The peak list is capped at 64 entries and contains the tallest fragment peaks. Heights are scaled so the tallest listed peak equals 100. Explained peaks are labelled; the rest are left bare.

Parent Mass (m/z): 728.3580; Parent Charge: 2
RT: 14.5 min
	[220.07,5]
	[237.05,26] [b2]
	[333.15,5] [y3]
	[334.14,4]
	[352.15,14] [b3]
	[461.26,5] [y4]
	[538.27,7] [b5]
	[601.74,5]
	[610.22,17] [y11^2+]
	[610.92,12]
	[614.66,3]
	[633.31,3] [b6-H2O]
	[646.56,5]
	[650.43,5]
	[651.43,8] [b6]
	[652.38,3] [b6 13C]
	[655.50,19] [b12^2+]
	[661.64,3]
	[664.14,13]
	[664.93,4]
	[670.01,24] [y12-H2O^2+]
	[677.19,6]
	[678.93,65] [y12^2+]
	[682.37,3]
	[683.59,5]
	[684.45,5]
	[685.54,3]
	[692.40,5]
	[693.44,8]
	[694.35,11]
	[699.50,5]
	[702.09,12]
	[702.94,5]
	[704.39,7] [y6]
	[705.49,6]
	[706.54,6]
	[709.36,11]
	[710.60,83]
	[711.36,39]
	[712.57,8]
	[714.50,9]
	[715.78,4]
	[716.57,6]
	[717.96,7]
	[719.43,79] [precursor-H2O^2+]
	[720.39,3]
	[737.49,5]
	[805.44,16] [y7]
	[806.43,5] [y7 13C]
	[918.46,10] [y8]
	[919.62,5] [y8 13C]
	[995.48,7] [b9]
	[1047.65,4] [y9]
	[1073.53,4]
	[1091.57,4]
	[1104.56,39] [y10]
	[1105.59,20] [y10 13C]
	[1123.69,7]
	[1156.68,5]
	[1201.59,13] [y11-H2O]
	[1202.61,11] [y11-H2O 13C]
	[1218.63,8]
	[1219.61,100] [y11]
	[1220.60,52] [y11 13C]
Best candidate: VHN[+0.9840]GEITNEKGEK - secure, 99%
Chemical formula: C60H98N18O24 | Precursor mass error: +0.9 ppm | Cleavages seen: 10 of 12 | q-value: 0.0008 | Stretches of unproven order: N8-E9, G11-E12

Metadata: Cell pellets sonicated, proteins separated by SDS-PAGE with in-gel digestion, or S-Trap plus basic pH reversed-phase fractionation for pairwise pellets; supernatants enriched with StrataClean beads then gel. C18 nanoLC, CID data-dependent MS/MS on LTQ Orbitrap, Velos Pro or Elite. Proteolysis was carried out with trypsin. Fragmentation mode: CID. The fragment scans are low resolution (about ±0.5 m/z).